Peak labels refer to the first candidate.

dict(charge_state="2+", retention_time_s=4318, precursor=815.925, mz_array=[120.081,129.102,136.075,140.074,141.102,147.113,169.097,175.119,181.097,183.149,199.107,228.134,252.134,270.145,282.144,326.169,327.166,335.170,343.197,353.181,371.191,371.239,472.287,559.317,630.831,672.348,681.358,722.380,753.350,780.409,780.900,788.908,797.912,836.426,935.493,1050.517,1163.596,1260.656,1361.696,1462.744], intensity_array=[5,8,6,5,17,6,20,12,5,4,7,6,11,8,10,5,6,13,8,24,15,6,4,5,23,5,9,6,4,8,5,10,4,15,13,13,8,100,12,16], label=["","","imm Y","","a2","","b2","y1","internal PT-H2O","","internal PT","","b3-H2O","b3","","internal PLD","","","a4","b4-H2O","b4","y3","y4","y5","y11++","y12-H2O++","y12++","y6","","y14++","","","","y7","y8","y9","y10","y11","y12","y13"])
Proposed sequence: APTTPLDVNYSTPVR
Estimated probability: 99%
PTMs: none
Theoretical neutral mass: 1629.8362 Da
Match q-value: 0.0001
Observed mass: 1629.835 Da
Residues the ladder does not order: P13-V14

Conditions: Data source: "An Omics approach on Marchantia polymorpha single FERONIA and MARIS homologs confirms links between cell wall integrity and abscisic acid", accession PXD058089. Source species: Marchantia polymorpha. Enzymatic digestion was performed using trypsin. MS2 spectra: HCD, acquired on Q Exactive Plus.